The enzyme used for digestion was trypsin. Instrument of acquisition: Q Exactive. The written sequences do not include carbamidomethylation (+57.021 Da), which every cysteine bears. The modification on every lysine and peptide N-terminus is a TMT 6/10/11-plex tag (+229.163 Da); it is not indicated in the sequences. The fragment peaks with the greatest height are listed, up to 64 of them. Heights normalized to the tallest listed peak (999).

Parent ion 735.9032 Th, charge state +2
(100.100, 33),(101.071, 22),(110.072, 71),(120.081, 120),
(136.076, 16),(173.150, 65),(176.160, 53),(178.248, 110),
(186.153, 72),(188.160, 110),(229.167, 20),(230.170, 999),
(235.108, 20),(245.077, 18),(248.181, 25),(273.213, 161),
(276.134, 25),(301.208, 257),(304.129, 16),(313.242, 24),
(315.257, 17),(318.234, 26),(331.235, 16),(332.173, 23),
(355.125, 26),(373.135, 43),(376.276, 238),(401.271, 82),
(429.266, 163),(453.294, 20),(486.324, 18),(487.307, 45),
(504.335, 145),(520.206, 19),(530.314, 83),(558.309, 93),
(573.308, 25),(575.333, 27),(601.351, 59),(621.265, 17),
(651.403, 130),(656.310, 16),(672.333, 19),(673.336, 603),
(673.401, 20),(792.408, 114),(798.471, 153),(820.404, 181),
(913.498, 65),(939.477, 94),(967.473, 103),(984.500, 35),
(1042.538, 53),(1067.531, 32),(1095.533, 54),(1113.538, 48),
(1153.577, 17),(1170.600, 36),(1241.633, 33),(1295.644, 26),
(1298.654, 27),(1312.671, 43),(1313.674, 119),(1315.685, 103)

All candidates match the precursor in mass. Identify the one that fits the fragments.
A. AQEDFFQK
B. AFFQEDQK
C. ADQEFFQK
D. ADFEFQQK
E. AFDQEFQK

Choice A (AQEDFFQK). The number of matched b and y ions is 14 for A, 6 for B, 10 for C, 6 for D and 8 for E.

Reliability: confident
Fragment annotation: whole tag 230.170 | b4 673.336 | b1 301.208 | y1 376.276 | b5 820.404 | b2 429.266 | a1 273.213 | y4 798.471 | y2 504.335 | y3 651.403 | imm. F 120.081 | a5 792.408 | b6 967.473 | a6 939.477 | b3 558.309 | a3 530.314 | a2 401.271 | y5 913.498 | b7 1095.533 | y6 1042.538 | y2-NH3 487.307 | int(QED) 373.135 | y7 1170.600 | a7 1067.531 | int(QED-H2O) 355.125 | int(FQ) 276.134 | imm. Q 101.071 | int(QEDF) 520.206 | y2-H2O 486.324 | int(ED) 245.077 | y7-NH3 1153.577 | b4-NH3 656.310